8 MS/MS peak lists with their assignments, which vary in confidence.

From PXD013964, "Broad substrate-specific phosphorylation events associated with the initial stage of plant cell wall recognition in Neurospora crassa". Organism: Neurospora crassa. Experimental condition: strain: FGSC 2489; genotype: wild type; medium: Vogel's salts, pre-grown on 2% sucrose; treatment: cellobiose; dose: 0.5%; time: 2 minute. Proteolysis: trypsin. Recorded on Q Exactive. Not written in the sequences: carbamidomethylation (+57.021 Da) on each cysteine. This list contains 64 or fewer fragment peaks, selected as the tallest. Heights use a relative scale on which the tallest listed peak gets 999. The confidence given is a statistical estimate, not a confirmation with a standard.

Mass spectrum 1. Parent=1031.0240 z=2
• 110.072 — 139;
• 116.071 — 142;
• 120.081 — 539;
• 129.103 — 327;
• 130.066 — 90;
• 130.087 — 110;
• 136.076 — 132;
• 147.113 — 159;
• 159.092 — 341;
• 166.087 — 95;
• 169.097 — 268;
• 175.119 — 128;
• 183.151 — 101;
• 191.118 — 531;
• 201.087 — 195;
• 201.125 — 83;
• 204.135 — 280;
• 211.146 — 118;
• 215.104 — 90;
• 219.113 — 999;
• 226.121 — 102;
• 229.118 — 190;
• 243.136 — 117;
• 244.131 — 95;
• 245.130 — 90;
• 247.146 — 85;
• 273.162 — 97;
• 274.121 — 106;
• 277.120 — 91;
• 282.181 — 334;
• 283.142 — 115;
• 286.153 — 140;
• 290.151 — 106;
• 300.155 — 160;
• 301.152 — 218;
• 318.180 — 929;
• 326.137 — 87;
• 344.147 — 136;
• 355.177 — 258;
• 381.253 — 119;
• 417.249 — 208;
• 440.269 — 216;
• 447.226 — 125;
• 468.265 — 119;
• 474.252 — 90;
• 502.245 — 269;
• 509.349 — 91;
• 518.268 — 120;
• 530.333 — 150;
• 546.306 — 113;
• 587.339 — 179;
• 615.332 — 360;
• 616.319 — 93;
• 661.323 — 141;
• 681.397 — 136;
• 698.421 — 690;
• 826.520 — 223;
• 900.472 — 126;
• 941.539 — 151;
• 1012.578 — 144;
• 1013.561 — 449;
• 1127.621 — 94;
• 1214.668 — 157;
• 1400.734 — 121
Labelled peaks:
F immonium 120.081
y1-H2O+ 129.103
y1-NH3+ 130.087
y1+ 147.113
W immonium 159.092
int. PA 169.097
a2+ 191.118
int. EA 201.087
int. VE-CO 201.125
y2+ 204.135
int. AE[+14.0157] 215.104
b2+ 219.113
int. VE 229.118
int. DK 244.131
int. FV 247.146
int. WS 274.121
int. PAL 282.181
int. VEA 300.155
y3-NH3+ 301.152
b3+ 318.180
int. EAE[+14.0157]-H2O 326.137
int. EAE[+14.0157] 344.147
int. PALV 381.253
y4+ 417.249
b4+ 447.226
b5+ 518.268
y5+ 530.333
b6+ 661.323
y7-NH3+ 681.397
y7+ 698.421
y8+ 826.520
y9+ 941.539
y10+ 1127.621
y11+ 1214.668
y12+ 1400.734
Top hit: AFVEAE[+14.0157]WSWDKPALVNGK (0.90)
Bond coverage: 14 of 17
Protein: Elongation factor 1-gamma (NCU03826, Q7S7R7)
Location: 380-397

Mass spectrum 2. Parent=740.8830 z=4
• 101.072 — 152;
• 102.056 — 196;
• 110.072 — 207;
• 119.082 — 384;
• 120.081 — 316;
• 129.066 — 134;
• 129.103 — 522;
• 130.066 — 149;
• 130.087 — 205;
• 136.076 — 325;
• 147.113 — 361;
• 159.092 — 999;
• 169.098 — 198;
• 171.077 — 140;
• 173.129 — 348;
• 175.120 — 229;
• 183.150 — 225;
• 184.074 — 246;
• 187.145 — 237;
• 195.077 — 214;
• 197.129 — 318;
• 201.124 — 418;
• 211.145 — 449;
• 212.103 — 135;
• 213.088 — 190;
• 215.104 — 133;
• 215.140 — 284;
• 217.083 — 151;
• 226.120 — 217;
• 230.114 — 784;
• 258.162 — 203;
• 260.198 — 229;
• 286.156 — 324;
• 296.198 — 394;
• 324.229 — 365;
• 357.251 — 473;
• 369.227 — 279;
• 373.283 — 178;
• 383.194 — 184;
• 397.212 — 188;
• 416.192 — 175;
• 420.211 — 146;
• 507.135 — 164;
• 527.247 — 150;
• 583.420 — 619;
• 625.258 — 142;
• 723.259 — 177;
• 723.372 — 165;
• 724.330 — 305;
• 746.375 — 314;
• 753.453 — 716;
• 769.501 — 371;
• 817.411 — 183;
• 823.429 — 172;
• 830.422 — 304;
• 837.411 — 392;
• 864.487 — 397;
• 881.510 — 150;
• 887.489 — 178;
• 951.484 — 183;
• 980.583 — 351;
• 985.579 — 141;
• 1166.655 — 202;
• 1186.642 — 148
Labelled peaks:
a2+ 101.072
E immonium 102.056
H immonium 110.072
b2+ 129.066
y1-H2O+ 129.103
y1-NH3+ 130.087
y1+ 147.113
W immonium 159.092
y3++ 187.145
a3+ 230.114
y2+ 260.198
int. PLL 324.229
y3+ 373.283
int. PAVD 383.194
int. EPAV 397.212
int. PQATE 527.247
y5+ 583.420
b6+ 625.258
b7+ 724.330
b14++ 746.375
y6+ 769.501
b16++ 830.422
b8+ 837.411
y7-NH3+ 881.510
y8+ 985.579
Top hit: GAETEHVIKPQATEPAVDTSEWPLLLK at M+1 (0.85)
Bond coverage: 12 of 26
Protein: H/ACA ribonucleoprotein complex subunit CBF5 (NCU01290, Q1K6T3)
Location: 2-28

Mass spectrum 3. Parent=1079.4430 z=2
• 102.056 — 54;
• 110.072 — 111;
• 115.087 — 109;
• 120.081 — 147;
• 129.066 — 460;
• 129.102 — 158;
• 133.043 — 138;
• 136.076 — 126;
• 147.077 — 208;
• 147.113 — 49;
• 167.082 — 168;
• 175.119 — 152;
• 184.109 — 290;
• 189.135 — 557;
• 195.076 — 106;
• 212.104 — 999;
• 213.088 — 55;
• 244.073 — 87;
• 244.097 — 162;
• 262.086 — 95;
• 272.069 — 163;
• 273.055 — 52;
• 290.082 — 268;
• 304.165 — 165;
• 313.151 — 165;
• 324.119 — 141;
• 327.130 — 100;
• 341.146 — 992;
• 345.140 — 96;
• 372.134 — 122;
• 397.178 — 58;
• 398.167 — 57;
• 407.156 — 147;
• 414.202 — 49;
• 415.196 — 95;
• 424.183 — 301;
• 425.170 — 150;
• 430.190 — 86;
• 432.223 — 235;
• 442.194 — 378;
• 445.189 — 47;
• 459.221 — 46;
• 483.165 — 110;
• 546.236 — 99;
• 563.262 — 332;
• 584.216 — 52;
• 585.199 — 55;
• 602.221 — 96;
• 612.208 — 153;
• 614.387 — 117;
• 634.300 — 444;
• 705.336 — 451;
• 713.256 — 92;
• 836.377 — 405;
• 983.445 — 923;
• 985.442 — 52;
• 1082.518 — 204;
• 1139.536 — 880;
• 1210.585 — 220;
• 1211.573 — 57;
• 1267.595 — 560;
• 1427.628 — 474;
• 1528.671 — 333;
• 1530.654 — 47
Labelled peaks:
a1+ 102.056
F immonium 120.081
int. GA 129.066
C(cam) immonium 133.043
y1+ 175.119
int. PN-CO 184.109
int. PN 212.104
a2+ 262.086
b2-H2O+ 272.069
b2+ 290.082
y2+ 304.165
int. NET-H2O 327.130
int. PNE 341.146
int. NET 345.140
int. CPN 372.134
y3-NH3+ 415.196
y3+ 432.223
int. PNET 442.194
b4-H2O+ 483.165
y4-NH3+ 546.236
y4+ 563.262
int. PNETC 602.221
b5-H2O+ 612.208
y5+ 634.300
y6+ 705.336
b6-H2O+ 713.256
y7+ 836.377
y8+ 983.445
y9+ 1082.518
y10+ 1139.536
y12+ 1267.595
y13+ 1427.628
y14+ 1528.671
Top hit: ECPNETCGAGVFMAAMQD[+14.0157]R (0.70); else ECPNETCGAGVFMAAMQDR[+14.0157] (0.20)
The peaks do not settle the modification site.
Protein: Ubiquitin-ribosomal protein eS31 fusion protein (ubi::crp-6, P14799)
Location: 120-138

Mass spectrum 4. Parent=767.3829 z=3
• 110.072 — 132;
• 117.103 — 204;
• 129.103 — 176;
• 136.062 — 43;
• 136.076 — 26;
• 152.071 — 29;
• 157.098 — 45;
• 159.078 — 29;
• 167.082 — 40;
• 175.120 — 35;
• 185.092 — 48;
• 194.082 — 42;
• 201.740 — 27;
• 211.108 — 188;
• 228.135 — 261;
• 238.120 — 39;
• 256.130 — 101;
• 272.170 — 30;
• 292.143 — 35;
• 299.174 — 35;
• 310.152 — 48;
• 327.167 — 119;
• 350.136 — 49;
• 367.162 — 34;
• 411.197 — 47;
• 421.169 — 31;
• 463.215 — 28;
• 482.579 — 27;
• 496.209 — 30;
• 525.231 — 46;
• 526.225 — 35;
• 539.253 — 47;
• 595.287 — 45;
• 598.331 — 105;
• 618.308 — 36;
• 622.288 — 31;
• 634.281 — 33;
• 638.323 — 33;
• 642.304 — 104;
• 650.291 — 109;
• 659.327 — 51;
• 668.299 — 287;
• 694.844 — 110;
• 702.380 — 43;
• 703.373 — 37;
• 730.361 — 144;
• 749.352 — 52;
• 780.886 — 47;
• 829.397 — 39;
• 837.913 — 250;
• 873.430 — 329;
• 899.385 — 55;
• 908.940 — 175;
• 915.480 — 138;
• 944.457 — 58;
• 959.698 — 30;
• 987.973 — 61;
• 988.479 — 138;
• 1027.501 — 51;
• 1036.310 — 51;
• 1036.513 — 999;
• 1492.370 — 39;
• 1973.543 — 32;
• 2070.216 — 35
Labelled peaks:
int. PS-CO 157.098
int. PS-H2O 167.082
y1+ 175.120
int. PS 185.092
b2-NH3+ 211.108
b2+ 228.135
int. PSA-H2O 238.120
int. PSA 256.130
y2+ 272.170
int. PQT 327.167
y5+ 598.331
y13++ 659.327
y14++ 694.844
y15++ 730.361
y16++ 780.886
y17-NH3++ 829.397
y17++ 837.913
y18++ 873.430
y19++ 908.940
y20++ 944.457
y21++ 987.973
y21++ isotope 988.479
y22-H2O++ 1027.501
y22++ 1036.513
Top hit: VQPSAAANTAAGASSSSSRPQTPR at M+1 (0.99)
Bond coverage: 13 of 23
Protein: MFS transporter (NCU09912, Q7S144)
Location: 2-25

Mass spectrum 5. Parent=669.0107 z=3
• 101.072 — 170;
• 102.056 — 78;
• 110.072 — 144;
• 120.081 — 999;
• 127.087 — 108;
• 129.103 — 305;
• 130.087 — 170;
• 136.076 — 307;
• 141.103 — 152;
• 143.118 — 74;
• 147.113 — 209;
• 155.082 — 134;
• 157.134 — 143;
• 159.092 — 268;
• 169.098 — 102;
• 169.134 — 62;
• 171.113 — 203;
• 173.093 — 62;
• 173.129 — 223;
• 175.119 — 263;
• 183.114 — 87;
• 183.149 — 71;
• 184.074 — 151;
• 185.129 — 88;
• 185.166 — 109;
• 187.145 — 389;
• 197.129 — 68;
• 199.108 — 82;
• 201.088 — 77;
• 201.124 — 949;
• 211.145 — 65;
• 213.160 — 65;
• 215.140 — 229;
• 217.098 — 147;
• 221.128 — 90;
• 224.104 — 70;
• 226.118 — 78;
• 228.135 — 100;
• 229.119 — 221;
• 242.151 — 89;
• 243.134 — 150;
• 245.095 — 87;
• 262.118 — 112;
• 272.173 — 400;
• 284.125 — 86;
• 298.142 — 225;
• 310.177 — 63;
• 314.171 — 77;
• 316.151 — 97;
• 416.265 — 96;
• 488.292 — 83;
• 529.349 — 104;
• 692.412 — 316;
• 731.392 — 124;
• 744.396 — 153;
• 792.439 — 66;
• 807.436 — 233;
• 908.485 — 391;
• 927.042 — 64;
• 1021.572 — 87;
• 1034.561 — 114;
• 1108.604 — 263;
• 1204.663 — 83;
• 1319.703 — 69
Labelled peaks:
F immonium 120.081
y1-H2O+ 129.103
y1-NH3+ 130.087
y1+ 147.113
W immonium 159.092
b2-NH3+ 245.095
b2+ 262.118
int. PAD 284.125
y6+ 731.392
y13++ 744.396
y8+ 1034.561
y10+ 1204.663
y11+ 1319.703
Top hit: FNGPTPADGIFRPPFGWK at M+1 (0.90)
Bond coverage: 7 of 17
Protein: mRNA cap guanine-N(7) methyltransferase (NCU03971, Q7RZ98)
Location: 446-463

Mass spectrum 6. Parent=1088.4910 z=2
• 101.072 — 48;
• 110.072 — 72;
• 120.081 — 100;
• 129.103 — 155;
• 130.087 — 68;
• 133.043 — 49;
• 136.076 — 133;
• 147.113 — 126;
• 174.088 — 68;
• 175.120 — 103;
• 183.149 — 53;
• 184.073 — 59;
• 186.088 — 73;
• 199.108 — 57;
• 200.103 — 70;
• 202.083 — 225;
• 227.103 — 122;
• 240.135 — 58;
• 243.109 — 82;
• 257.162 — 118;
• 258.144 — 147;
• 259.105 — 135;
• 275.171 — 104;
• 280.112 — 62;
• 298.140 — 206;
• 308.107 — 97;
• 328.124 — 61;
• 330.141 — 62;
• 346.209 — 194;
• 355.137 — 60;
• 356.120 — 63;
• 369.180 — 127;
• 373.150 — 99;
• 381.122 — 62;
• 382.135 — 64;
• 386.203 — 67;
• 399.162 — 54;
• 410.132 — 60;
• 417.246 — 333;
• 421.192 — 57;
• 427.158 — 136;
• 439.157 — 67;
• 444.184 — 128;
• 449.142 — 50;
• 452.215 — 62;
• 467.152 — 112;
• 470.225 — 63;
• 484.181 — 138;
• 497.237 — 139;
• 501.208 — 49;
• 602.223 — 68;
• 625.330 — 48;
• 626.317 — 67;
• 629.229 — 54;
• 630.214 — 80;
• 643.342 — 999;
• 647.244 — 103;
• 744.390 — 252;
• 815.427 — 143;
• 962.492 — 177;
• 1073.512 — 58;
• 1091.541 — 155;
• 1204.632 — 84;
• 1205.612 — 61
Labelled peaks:
Q immonium 101.072
F immonium 120.081
y1-H2O+ 129.103
y1-NH3+ 130.087
C(cam) immonium 133.043
Y immonium 136.076
y1+ 147.113
a2+ 174.088
b2-H2O+ 184.073
int. NA 186.088
int. TP 199.108
int. AQ 200.103
b2+ 202.083
int. PE 227.103
int. GNA 243.109
y2-H2O+ 257.162
y2-NH3+ 258.144
b3+ 259.105
y2+ 275.171
int. CF-CO 280.112
int. PEA 298.140
int. CF 308.107
int. SGNA 330.141
y3+ 346.209
b4-H2O+ 355.137
b4-NH3+ 356.120
int. PEAA 369.180
b4+ 373.150
int. GYC 381.122
y4+ 417.246
int. CFI 421.192
b5-NH3+ 427.158
b5+ 444.184
b6-NH3+ 484.181
int. PEAAQ 497.237
b6+ 501.208
y6-H2O+ 625.330
y6-NH3+ 626.317
y6+ 643.342
b7-NH3+ 647.244
y7+ 744.390
y8+ 815.427
y9+ 962.492
y10+ 1091.541
y11+ 1204.632
Top hit: NSGNAGYCFIEFATPEAAQK at M+1 (0.99)
Bond coverage: 15 of 19
Protein: mRNA binding post-transcriptional regulator (NCU00768, Q7SFW1)
Location: 80-99

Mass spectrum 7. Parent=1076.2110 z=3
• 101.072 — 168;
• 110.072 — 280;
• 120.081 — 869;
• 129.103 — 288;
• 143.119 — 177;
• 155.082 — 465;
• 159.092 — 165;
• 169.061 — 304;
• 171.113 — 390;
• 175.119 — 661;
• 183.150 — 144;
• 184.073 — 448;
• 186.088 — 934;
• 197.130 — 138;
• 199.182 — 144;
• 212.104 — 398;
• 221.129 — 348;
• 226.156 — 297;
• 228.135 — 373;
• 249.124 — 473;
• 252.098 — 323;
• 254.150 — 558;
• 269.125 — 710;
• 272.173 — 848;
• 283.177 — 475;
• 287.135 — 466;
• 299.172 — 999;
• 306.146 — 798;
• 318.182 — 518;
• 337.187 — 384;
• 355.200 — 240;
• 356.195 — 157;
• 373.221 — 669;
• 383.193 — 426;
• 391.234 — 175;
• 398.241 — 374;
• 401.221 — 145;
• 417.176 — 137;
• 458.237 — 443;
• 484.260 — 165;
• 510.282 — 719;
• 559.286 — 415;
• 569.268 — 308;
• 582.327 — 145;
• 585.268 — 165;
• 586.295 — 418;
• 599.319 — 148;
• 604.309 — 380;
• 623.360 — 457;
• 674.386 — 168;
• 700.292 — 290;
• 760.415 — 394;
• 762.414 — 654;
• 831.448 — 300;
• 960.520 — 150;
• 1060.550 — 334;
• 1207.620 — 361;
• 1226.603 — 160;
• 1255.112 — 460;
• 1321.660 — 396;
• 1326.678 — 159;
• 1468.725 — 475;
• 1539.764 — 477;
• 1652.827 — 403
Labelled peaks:
Q immonium 101.072
H immonium 110.072
F immonium 120.081
int. GL-CO 143.119
int. GP 155.082
b2-NH3+ 169.061
int. GL 171.113
y1+ 175.119
b2+ 186.088
int. GPG 212.104
int. TF-CO 221.129
int. TF 249.124
int. PGV 254.150
b3-H2O+ 269.125
y2+ 272.173
b3+ 287.135
int. TFG 306.146
int. FGL 318.182
y3-NH3+ 356.195
y3+ 373.221
int. PGVE 383.193
b4-NH3+ 417.176
y4+ 510.282
int. PGVEMA 585.268
b6-H2O+ 586.295
b6+ 604.309
y5+ 623.360
y6+ 760.415
y7+ 831.448
y9+ 1060.550
y10+ 1207.620
y22++ 1226.603
y23++ 1255.112
b28-H2O++ 1468.725
Top hit: GQTFGLIGPGVEMADVLAFN[+0.9840]FTQAHLHTPR at M+1 (0.85)
Bond coverage: 14 of 29
Protein: Nitrite reductase [NAD(P)H] (nit-6, P38681)
Location: 336-365

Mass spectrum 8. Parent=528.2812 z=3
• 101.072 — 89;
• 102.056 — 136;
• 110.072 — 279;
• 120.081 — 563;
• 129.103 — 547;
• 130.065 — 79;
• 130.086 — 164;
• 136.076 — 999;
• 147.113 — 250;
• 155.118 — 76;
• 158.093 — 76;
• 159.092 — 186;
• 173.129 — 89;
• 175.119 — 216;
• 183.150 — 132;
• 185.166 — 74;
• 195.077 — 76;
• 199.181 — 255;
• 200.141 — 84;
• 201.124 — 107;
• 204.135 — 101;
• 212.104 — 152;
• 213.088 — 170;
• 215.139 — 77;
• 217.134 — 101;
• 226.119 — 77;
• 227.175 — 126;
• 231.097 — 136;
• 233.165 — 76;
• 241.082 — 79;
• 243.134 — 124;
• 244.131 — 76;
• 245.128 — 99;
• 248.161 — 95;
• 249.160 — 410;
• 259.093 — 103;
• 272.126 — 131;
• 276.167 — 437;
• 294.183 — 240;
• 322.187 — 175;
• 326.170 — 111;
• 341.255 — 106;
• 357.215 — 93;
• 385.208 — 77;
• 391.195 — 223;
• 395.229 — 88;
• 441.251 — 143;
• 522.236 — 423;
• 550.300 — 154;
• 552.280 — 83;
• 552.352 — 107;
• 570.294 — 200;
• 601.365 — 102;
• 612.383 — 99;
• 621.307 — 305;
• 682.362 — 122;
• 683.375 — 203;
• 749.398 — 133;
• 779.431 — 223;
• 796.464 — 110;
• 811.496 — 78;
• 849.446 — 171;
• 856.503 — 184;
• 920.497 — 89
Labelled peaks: no ion series assigned
Top hit: unassigned